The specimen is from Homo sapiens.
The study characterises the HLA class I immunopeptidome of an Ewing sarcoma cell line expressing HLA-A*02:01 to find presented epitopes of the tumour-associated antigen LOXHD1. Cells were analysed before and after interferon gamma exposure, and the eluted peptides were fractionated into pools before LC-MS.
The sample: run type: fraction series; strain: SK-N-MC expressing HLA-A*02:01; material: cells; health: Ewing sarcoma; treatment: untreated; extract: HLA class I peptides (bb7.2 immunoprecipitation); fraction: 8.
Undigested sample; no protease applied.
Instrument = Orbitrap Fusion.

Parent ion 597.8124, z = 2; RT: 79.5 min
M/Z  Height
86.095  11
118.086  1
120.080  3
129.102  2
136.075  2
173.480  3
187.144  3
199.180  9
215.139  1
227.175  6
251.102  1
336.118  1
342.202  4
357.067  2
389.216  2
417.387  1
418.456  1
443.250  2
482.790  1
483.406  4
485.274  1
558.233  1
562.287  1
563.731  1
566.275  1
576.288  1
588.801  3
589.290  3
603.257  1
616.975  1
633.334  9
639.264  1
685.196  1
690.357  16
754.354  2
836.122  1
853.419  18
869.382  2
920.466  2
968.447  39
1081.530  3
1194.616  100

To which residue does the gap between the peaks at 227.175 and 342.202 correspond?
gap=115.027; residue=aspartate (D); residue mass=115.027

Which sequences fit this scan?
LLDYGPFRDV (very high)

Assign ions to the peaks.
86.10 immonium L/I
118.09 y1
120.08 immonium F
136.08 immonium Y
199.18 a2
227.18 b2
336.12 internal DYG
342.20 b3
389.22 y3
562.29 b5
588.80 precursor-H2O++
633.33 y5
690.36 y6
853.42 y7
968.45 y8
1081.53 y9
1194.62 precursor

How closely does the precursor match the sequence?
Theoretical m/z = 597.8113, thus error = +1.8 ppm.

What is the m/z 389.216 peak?
The ion at m/z 389.216 is y3, corresponding to the last 3 residues (RDV), charge 1+.

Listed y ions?
y1, y3, y5, y6, y7, y8 and y9.